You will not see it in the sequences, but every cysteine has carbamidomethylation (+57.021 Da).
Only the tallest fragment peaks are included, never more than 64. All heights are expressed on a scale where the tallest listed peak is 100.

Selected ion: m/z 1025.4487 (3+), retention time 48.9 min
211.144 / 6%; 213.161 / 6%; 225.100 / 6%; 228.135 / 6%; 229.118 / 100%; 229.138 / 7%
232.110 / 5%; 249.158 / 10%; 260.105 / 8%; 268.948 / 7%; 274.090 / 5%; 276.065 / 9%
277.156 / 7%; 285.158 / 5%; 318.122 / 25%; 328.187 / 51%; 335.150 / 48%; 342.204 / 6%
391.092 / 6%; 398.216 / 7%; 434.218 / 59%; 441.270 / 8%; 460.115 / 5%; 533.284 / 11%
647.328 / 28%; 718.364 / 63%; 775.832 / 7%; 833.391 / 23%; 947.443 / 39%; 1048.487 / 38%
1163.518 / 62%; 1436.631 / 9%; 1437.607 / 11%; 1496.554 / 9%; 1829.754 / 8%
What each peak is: 335.150 [y2+ +CR], 434.218 [y3+ +V], 533.284 [y4+ +V], 647.328 [y5+ +N], 718.364 [y6+ +A], 833.391 [y7+ +D], 947.443 [y8+ +N], 1048.487 [y9+ +T], 1163.518 [y10+ +D], 1436.631 [y12+ +SW], 229.118 [b2+ +EV], 342.204 [b3+ +L], 318.122 [y2-NH3+], 213.161 [internal VL], 232.110 [internal VC-CO], 249.158 [internal LY-CO], 260.105 [internal VC], 276.065 [internal CD], 277.156 [internal LY], 285.158 [internal ANV], 391.092 [internal CDD]
Best match: EVLYRGSWGTVCDDSWDTNDANVVCR
Confidence in the match: probable
Mods: only the fixed ones
Precursor error: -1.7 ppm
Source protein: Scavenger receptor cysteine-rich domain-containing protein DMBT1 (DMBT1, Q9UGM3)
Order not shown by the fragments: E1-V2, Y4-D14, S15-W16, C25-R26

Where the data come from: Source organism: Homo sapiens. The study profiles the proteome of extracellular vesicles (exosomes) released by four Merkel cell carcinoma cell lines, to find vesicle proteins shared across lines and linked to motility, metastasis and tumour progression. Vesicles from each cell line were analysed in a single initial run and in two further triplicate series. Experimental condition: health: Merkel cell carcinoma; material: extracellular vesicles (exosomes) from cell culture; strain: MKL1. The peptide ions were fragmented by HCD.